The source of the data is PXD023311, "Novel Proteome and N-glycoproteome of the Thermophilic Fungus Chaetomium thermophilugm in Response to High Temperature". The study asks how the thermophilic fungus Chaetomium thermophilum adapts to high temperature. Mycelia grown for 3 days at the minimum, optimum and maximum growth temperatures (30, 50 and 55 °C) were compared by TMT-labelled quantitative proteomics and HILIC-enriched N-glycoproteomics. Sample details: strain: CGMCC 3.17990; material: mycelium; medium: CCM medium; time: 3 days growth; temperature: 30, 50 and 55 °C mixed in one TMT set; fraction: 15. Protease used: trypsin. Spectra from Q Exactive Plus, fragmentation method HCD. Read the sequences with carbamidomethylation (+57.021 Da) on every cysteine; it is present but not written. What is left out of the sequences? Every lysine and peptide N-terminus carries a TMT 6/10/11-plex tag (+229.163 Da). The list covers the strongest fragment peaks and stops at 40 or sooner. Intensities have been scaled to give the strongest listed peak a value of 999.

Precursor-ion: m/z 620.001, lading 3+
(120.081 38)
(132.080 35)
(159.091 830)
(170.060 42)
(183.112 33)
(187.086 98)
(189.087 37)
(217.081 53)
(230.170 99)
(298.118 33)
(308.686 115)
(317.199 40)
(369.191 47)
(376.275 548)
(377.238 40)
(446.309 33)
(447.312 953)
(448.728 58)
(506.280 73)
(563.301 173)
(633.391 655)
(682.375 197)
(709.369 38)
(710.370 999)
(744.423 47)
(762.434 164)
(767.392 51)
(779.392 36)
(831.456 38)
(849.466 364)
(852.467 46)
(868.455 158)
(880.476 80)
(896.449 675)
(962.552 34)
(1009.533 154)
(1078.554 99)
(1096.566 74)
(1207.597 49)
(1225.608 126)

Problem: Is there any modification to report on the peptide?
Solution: The answer is no.

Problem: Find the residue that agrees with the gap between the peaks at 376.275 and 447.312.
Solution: Between the peaks lies a gap of 71.037, matching alanine (A), for which the residue mass is 71.037.

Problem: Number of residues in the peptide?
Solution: 11 amino acid residues.

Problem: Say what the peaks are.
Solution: 376.275 [y1 +K]; 447.312 [y2 +A]; 633.391 [y3 +W]; 317.199 [y3^2]; 762.434 [y4 +E]; 849.466 [y5 +S]; 962.552 [y6 +L]; 377.238 [b1 +F]; 506.280 [b2 +E]; 563.301 [b3 +G]; 710.370 [b4 +F]; 896.449 [b5 +W]; 1009.533 [b6 +L]; 1096.566 [b7 +S]; 1225.608 [b8 +E]; 308.686 [y3-17^2]; 744.423 [y4-18]; 831.456 [y5-18]; 1078.554 [b7-18]; 1207.597 [b8-18]; 682.375 [a4]; 868.455 [a5]; 189.087 [int SE-28]; 217.081 [int SE]; 120.081 [F immonium]; 159.091 [W immonium]; 230.170 [cleaved tag]

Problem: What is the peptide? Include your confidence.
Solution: FEGFWLSEWAK
Estimated confidence: confident
Lower-ranked matches: -

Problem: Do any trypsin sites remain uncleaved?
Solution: Missed sites: 0.